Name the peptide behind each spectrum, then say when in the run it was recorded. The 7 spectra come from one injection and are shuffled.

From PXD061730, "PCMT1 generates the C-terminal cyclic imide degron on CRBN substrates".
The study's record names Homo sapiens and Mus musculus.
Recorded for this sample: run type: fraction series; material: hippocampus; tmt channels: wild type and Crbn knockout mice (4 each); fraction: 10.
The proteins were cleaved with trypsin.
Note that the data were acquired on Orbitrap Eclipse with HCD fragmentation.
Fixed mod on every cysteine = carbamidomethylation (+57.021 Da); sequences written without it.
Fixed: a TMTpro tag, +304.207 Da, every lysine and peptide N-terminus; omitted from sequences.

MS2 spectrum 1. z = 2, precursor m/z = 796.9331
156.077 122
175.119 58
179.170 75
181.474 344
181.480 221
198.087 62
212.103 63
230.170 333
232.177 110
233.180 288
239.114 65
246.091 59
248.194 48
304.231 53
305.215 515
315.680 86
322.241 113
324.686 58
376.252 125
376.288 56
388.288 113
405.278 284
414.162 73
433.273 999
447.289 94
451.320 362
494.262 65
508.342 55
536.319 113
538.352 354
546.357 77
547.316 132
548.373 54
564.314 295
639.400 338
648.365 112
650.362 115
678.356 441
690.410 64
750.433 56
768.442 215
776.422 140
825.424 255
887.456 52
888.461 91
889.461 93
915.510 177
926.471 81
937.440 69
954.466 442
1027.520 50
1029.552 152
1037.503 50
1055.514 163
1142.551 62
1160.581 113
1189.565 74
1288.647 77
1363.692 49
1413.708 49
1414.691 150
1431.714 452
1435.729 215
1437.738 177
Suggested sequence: QMNFETSK - almost certain, 99%
Peak annotations: 451.320: y_1; 538.352: y_2; 639.400: y_3; 768.442: y_4; 915.510: y_5; 1029.552: y_6; 433.273: b_1; 564.314: b_2; 678.356: b_3; 825.424: b_4; 954.466: b_5; 1055.514: b_6; 1142.551: b_7; 750.433: y_4-H2O; 937.440: b_5-NH3; 1037.503: b_6-H2O; 405.278: a_1; 536.319: a_2; 650.362: a_3; 926.471: a_5; 1027.520: a_6; 246.091: MN internal; 305.215: intact tag
Eluted at 89.8 min

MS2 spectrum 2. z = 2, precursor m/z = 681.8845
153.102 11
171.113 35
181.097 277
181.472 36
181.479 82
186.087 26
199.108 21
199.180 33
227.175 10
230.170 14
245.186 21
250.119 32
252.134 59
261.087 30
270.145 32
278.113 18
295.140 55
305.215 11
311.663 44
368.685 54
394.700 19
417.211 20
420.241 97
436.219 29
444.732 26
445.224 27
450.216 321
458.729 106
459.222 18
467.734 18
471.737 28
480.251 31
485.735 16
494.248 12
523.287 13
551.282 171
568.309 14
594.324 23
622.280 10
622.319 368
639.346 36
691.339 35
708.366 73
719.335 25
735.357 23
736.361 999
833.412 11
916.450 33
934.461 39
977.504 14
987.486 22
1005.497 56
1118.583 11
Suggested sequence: DMANPTALLL - almost certain, 99%
Peak annotations: 245.186: y_2; 420.241: b_1; 551.282: b_2; 622.319: b_3; 736.361: b_4; 833.412: b_5; 934.461: b_6; 1005.497: b_7; 1118.583: b_8; 227.175: y_2-H2O; 719.335: b_4-NH3; 916.450: b_6-H2O; 987.486: b_7-H2O; 523.287: a_2; 594.324: a_3; 708.366: a_4; 977.504: a_7; 171.113: PT-CO internal; 181.097: PT-H2O internal; 186.087: AN internal; 199.108: PT internal; 252.134: PTA-H2O internal; 270.145: PTA internal; 305.215: intact tag
Eluted at 137.1 min

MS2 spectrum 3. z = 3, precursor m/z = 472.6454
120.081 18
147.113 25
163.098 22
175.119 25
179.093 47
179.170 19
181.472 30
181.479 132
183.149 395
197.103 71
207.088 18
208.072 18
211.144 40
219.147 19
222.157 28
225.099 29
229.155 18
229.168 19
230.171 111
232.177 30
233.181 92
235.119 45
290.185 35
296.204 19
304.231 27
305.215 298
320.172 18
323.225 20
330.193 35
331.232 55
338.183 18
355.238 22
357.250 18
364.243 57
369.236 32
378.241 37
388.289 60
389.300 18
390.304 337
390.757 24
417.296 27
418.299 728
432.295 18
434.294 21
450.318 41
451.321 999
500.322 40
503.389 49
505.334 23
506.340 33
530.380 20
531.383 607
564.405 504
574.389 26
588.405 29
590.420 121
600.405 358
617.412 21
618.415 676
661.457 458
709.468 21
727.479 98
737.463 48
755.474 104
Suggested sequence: ILSHPIK - almost certain, 99%
Peak annotations: 451.321: y_1; 564.405: y_2; 661.457: y_3; 331.232: y_3++; 418.299: b_1; 531.383: b_2; 618.415: b_3; 755.474: b_4; 378.241: b_4++; 434.294: y_1-NH3; 600.405: b_3-H2O; 737.463: b_4-H2O; 369.236: b_4-H2O++; 390.304: a_1; 503.389: a_2; 590.420: a_3; 727.479: a_4; 183.149: PI-CO internal; 197.103: SH-CO internal; 207.088: SH-H2O internal; 211.144: PI internal; 225.099: SH internal; 235.119: HP internal; 320.172: LSH-H2O internal; 338.183: LSH internal; 305.215: intact tag
Eluted at 101.8 min

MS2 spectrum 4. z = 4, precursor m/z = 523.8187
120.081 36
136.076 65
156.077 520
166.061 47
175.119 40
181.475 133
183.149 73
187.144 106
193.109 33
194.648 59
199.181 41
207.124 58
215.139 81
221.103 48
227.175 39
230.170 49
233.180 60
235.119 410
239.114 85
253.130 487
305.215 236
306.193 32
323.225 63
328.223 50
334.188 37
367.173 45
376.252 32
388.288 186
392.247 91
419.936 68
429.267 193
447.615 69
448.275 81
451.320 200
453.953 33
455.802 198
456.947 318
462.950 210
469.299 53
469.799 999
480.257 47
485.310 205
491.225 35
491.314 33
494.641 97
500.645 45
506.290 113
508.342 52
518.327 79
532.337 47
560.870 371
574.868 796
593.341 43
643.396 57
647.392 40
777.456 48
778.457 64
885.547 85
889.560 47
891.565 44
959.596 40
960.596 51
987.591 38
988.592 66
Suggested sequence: SNKPIHTIILNPH - almost certain, 99%
Peak annotations: 156.077: y_1; 253.130: y_2; 367.173: y_3; 480.257: y_4; 593.341: y_5; 392.247: b_1; 506.290: b_2; 469.799: b_3++; 518.327: b_4++; 574.868: b_5++; 643.396: b_6++; 429.267: b_6+++; 462.950: b_7+++; 500.645: b_8+++; 235.119: y_2-H2O; 187.144: TI-CO internal; 199.181: II-CO internal; 215.139: TI internal; 221.103: HT-H2O internal; 227.175: II internal; 239.114: HT internal; 328.223: TII internal; 305.215: intact tag
Eluted at 106.2 min

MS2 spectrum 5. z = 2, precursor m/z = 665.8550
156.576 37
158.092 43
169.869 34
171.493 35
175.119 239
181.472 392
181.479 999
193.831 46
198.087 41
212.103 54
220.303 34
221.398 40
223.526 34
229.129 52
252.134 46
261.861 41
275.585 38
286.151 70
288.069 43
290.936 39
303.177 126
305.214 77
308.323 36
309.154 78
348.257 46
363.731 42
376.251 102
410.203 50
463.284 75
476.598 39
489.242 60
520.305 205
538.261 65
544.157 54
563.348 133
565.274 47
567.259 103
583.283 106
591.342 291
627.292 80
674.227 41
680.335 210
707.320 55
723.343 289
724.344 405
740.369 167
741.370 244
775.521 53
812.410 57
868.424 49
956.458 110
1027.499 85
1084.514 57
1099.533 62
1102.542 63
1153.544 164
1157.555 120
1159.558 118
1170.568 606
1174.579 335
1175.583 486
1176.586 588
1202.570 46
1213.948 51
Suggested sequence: ASGAPPGGQ[+0.9840]QR - almost certain, 98%
Peak annotations: 175.119: y_1; 303.177: y_2; 489.242: y_4; 740.369: y_7; 868.424: y_9; 376.251: b_1; 463.284: b_2; 520.305: b_3; 591.342: b_4; 158.092: y_1-NH3; 286.151: y_2-NH3; 723.343: y_7-NH3; 348.257: a_1; 563.348: a_4; 212.103: PGG internal; 252.134: PPG internal; 309.154: PPGG internal; 305.214: intact tag
Eluted at 38.7 min

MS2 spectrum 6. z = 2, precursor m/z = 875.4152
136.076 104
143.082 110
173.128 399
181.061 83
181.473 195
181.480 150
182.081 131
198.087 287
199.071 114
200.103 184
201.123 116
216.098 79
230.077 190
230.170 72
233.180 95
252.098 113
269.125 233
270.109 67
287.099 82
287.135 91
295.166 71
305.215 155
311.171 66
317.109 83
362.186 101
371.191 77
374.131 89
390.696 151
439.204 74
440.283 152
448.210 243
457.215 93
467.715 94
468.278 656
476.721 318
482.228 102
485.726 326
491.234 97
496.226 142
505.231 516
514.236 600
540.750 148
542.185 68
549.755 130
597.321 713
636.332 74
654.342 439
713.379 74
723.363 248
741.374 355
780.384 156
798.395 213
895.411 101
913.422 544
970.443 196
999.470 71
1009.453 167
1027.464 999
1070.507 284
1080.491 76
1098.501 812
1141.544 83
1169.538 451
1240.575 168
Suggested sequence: YEGSGDGGAAAQSLY - almost certain, 99%
Peak annotations: 182.081: y_1; 295.166: y_2; 723.363: y_7; 780.384: y_8; 1009.453: y_11; 468.278: b_1; 597.321: b_2; 654.342: b_3; 741.374: b_4; 798.395: b_5; 913.422: b_6; 970.443: b_7; 1027.464: b_8; 1098.501: b_9; 1169.538: b_10; 1240.575: b_11; 636.332: b_3-H2O; 895.411: b_6-H2O; 1080.491: b_9-H2O; 440.283: a_1; 713.379: a_4; 999.470: a_8; 1070.507: a_9; 1141.544: a_10; 143.082: AA internal; 173.128: SL-CO internal; 198.087: QS-H2O internal; 200.103: AQ internal; 201.123: SL internal; 216.098: QS internal; 230.077: GDG internal; 269.125: AQS-H2O internal; 287.099: GDGG internal; 287.135: AQS internal; 317.109: GSGD internal; 136.076: imm Y; 305.215: intact tag
Eluted at 88.5 min

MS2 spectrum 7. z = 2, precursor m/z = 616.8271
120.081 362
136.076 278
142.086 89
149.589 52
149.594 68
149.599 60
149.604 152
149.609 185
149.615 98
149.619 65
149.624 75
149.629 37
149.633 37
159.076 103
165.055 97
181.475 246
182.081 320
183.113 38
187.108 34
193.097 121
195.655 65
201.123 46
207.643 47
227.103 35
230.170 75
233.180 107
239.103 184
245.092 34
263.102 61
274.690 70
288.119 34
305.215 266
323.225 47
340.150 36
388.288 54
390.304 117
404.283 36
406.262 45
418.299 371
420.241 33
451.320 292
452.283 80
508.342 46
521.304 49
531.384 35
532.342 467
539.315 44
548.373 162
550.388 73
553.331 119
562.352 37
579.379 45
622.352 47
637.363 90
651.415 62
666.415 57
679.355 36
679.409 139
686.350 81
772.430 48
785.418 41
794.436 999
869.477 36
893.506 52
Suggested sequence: INFDVTGY - almost certain, 99%
Peak annotations: 182.081: y_1; 239.103: y_2; 340.150: y_3; 418.299: b_1; 532.342: b_2; 679.409: b_3; 794.436: b_4; 893.506: b_5; 390.304: a_1; 651.415: a_3; 159.076: TG internal; 183.113: VT-H2O internal; 201.123: VT internal; 263.102: FD internal; 120.081: imm F; 136.076: imm Y; 305.215: intact tag
Eluted at 120.3 min